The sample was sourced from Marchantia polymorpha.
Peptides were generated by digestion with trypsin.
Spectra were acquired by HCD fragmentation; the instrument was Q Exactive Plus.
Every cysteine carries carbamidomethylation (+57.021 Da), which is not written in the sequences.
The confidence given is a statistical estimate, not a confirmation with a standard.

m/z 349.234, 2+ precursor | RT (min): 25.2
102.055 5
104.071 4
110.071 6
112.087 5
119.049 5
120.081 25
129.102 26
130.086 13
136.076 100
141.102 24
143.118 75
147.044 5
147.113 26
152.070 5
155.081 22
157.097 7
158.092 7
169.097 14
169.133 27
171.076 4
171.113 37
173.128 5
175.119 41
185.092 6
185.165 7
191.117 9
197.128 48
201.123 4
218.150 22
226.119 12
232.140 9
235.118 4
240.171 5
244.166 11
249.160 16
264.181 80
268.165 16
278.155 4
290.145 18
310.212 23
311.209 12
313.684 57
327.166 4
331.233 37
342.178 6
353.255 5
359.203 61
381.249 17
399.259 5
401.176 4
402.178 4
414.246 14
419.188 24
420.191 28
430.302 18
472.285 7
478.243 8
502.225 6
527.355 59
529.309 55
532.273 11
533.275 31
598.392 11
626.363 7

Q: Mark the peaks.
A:
| m/z | ion |
|---|---|
| 147.11 | y1+ |
| 218.15 | y2+ |
| 331.23 | y3+ |
| 430.30 | y4+ |
| 527.36 | y5+ |
| 264.18 | y5++ |
| 598.39 | y6+ |
| 171.11 | b2+ |
| 268.17 | b3+ |
| 129.10 | y1-H2O+ |
| 130.09 | y1-NH3+ |
| 201.12 | y2-NH3+ |
| 143.12 | a2+ |
| 240.17 | a3+ |
| 310.21 | internal PVI |
| 381.25 | internal APVI |

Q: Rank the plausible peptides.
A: VAPVIAK (prob. 99%)

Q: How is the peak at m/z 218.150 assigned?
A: Peak m/z 218.150 -> y2+: the last 2 residues (AK), charge 1+.